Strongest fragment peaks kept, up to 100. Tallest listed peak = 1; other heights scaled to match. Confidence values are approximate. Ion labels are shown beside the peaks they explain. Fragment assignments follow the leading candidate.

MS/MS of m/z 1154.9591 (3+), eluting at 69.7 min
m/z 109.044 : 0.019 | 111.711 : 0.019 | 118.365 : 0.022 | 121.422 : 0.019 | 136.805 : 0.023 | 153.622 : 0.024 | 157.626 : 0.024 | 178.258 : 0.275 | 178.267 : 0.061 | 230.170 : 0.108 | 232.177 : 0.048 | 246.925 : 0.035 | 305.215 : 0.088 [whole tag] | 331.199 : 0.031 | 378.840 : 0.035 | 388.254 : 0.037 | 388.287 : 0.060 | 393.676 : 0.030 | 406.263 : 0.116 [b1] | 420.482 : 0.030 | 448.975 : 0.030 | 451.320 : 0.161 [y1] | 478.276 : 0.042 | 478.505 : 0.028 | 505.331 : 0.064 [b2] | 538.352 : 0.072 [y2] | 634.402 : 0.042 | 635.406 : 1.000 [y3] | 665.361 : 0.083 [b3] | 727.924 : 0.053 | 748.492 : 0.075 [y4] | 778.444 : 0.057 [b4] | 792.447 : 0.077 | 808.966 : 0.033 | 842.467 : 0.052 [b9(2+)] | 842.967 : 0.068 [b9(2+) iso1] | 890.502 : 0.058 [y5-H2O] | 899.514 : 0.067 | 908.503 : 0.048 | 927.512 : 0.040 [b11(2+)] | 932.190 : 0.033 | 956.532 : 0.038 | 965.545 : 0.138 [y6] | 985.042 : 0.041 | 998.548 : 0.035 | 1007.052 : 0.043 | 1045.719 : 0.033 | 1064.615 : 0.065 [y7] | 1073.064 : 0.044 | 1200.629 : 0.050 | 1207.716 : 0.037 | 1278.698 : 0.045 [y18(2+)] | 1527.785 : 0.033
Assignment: [TMTpro]-TVC[Carbamidomethyl]IEK[TMTpro]NETLGGTC[Carbamidomethyl]LNVGC[Carbamidomethyl]IPSK[TMTpro]
Assignment confidence: confident, 99%
Alternative assignments: -
Share of listed intensity explained: 56%; Backbone bonds with an ion: 13 of 22; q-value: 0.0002; Measured neutral mass: 3461.855 Da; Order not shown by the fragments: K6-T9, L10-G11, G12-N16, G18-C19

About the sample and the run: The sample was obtained from Mus musculus. Experimental condition: material: heart. The sample was digested using trypsin. Which instrument and fragmentation? Orbitrap Fusion Lumos and HCD.